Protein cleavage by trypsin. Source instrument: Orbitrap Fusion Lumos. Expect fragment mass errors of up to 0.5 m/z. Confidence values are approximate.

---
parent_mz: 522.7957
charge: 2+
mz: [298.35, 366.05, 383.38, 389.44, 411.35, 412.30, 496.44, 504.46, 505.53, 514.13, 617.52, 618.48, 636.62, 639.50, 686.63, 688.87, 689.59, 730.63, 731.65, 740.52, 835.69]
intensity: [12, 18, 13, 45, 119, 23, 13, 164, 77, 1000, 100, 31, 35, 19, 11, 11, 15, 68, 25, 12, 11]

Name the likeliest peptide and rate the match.
QWLLDTLR
Confidence: 0.99
Other candidates: none found

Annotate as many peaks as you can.
514.13 p-H2O^2; 504.46 y(4); 411.35 b(3)-NH3; 617.52 y(5); 730.63 y(6); 389.44 y(3); 618.48 y(5) iso1; 731.65 y(6) iso1; 412.30 b(3)-NH3 iso1

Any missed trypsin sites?
No.

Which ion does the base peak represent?
The peak at m/z 514.13 belongs to p-H2O^2, i.e. the whole peptide after loss of water.

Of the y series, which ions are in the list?
y3, y4, y5 and y6.

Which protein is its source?
2-oxoacid-dependent dioxygenase (SELMODRAFT_453232, D8RAH4), residues 355 to 362; the same sequence is also encoded elsewhere (other genes: 4).